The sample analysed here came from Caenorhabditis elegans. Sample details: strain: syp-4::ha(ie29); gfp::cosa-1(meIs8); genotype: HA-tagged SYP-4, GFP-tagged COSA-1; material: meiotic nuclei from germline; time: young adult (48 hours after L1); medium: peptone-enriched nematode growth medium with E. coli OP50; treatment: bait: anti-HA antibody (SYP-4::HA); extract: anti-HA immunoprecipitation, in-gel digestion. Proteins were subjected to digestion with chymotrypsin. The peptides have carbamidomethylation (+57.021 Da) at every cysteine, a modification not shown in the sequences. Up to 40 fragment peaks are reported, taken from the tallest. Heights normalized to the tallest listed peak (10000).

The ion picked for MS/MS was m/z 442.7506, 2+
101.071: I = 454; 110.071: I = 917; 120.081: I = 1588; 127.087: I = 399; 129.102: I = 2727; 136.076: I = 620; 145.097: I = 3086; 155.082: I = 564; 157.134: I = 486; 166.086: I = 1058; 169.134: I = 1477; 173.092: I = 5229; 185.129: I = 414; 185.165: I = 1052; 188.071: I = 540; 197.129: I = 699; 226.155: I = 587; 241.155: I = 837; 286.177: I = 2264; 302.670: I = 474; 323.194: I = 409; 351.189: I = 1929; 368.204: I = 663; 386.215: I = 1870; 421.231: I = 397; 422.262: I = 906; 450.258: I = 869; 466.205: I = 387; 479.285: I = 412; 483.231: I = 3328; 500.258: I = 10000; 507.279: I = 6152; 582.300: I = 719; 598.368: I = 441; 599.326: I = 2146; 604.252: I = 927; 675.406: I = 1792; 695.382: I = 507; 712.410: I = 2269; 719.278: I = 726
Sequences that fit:
  TALVPNRN (probable, 85%)
PTMs: none | Formula: C37H65N13O12 | Calculated mass: 883.4876 Da | Matched intensity: 54% | Bonds covered: 3 of 7 | Species: Caenorhabditis elegans | Stretches of unproven order: T1-A2, P5-N8
Fragment matches: y4 (500.258), b2 (173.092), y4-NH3 (483.231), a2 (145.097), y6 (712.410), b3 (286.177), y5 (599.326), internal VP-CO (169.134), y5-NH3 (582.300), internal VP (197.129), internal PNR (368.204), b2-H2O (155.082), y6-NH3 (695.382), internal AL-CO (157.134), internal AL (185.129)